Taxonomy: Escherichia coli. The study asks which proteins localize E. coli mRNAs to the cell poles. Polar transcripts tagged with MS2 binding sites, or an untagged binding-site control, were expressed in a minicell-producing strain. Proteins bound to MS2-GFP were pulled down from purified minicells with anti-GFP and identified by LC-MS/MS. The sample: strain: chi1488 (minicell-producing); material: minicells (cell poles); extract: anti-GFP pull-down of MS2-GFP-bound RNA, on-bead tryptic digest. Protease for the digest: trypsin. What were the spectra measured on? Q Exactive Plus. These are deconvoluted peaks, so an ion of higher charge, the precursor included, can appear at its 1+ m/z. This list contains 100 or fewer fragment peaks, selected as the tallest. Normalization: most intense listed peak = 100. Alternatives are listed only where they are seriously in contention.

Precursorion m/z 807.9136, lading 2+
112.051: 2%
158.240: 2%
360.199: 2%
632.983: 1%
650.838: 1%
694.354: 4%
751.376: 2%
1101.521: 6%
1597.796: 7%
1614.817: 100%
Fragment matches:
mz,ion
360.20,y3
650.84,y13(2+)
694.35,y14(2+)
751.38,y15(2+)
Hits: {"INSAKDDAAGQAIANR": "fairly confident"}
Calculated monoisotopic mass: 1613.8121 Da
Backbone bonds with an ion: 4 of 15
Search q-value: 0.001
Source protein: Flagellin (fliC, P04949)
Measured neutral mass: 1613.813 Da
Stretches of unproven order: A4-I13, A14-R16